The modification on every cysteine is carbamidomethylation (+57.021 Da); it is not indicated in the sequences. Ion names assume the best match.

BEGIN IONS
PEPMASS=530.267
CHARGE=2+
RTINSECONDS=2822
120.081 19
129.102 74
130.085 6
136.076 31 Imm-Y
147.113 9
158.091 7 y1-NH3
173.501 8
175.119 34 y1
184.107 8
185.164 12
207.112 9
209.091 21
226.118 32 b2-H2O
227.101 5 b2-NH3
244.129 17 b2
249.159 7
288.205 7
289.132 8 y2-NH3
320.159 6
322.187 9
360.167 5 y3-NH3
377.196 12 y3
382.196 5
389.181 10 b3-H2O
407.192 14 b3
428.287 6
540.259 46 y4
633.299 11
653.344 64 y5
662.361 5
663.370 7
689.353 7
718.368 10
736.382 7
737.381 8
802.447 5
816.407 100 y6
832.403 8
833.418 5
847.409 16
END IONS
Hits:
* DKYLYAMR, probability 0.99
Modifications: none | Theoretical neutral mass: 1058.5219 Da | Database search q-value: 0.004 | Source protein: Hexokinase-1 (Hk1, P17710) | Species: Mus musculus | Termini: one end was not made by the enzyme | Order not shown by the fragments: D1-K2, A6-M7

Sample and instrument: Organism of origin: Mus musculus. The proteins were cleaved with trypsin. The spectra were recorded on Orbitrap Fusion.